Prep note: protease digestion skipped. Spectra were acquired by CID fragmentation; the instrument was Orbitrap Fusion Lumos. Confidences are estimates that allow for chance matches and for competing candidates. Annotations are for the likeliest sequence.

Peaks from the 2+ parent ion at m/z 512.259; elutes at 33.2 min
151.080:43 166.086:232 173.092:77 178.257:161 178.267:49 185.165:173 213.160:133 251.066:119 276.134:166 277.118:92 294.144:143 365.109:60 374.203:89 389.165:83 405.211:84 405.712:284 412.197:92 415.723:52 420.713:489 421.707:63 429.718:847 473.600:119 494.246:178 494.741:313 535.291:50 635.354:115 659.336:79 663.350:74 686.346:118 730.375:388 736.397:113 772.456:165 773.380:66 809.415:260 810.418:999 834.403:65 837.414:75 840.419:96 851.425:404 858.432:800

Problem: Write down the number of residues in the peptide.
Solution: 9 residues.

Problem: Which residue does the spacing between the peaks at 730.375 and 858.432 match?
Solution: Between the peaks lies a gap of 128.057, matching glutamine (Q), for which the residue mass is 128.059.

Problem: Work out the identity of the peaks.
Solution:
  166.09 y1 +F
  294.14 y2 +Q
  635.35 y5 +KNV
  736.40 y6 +T
  851.43 y7 +D
  173.09 b2 +AT
  389.17 b4 +DT
  730.38 b7 +KNV
  858.43 b8 +Q
  429.72 b8++
  276.13 y2-H2O
  277.12 y2-NH3
  834.40 y7-NH3
  840.42 b8-H2O
  420.71 b8-H2O++

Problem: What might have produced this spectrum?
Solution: ATDTKNVQF, probability 0.99